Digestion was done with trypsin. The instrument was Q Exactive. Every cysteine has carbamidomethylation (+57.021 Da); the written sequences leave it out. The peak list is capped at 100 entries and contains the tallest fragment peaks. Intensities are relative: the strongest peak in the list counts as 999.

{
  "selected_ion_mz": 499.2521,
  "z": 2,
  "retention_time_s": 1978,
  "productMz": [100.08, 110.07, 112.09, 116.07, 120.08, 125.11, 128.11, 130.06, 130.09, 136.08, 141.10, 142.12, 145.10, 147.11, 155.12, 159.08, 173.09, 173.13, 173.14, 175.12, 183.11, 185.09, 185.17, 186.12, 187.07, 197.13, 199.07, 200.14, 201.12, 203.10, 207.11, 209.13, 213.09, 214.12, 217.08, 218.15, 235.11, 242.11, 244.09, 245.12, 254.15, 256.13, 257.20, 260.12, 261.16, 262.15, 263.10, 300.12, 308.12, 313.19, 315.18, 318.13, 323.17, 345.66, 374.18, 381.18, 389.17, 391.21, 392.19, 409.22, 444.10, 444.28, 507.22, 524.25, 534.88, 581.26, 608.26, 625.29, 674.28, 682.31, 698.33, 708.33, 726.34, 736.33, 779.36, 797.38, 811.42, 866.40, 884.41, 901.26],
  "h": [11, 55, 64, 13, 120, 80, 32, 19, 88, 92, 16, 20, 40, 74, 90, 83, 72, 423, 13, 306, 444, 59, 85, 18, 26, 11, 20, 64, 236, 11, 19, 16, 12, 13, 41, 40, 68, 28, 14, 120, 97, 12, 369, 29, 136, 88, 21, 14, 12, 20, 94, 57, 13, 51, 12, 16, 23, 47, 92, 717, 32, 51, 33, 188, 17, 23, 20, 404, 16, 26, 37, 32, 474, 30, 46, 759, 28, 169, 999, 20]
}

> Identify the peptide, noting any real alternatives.
1. LSATTDFSR (prob. 99%)

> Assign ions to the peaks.
y1 at 175.12, y2 at 262.15, y3 at 409.22, y4 at 524.25, y5 at 625.29, y6 at 726.34, y7 at 797.38, y8 at 884.41, b2 at 201.12, y2-NH3 at 245.12, y3-H2O at 391.21, y3-NH3 at 392.19, y4-NH3 at 507.22, y5-NH3 at 608.26, y6-H2O at 708.33, y7-H2O at 779.36, y8-H2O at 866.40, b2-H2O at 183.11, b3-H2O at 254.15, a2 at 173.13, int. AT-CO at 145.10, int. SA at 159.08, int. AT at 173.09, int. TT-H2O at 185.09, int. TD-H2O at 199.07, int. TT at 203.10, int. FS-CO at 207.11, int. TD at 217.08, int. FS at 235.11, int. SAT-H2O at 242.11, int. SAT at 260.12, int. DF at 263.10, int. TTD at 318.13, int. ATTD at 389.17, Imm-R-NH3 at 112.09, Imm-F at 120.08

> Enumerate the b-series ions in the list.
b2.

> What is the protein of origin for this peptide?
Nucleotide sugar dehydrogenase (wbpA, A0A0B7GPC0, Treponema phagedenis), residues 79 to 87 (shared; other genes: 1).

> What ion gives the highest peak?
That peak, m/z 884.41, is y8: the last 8 residues (SATTDFSR), charge 1+.

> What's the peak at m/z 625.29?
The identity of the m/z 625.29 peak is y5: the last 5 residues (TDFSR), charge 1+.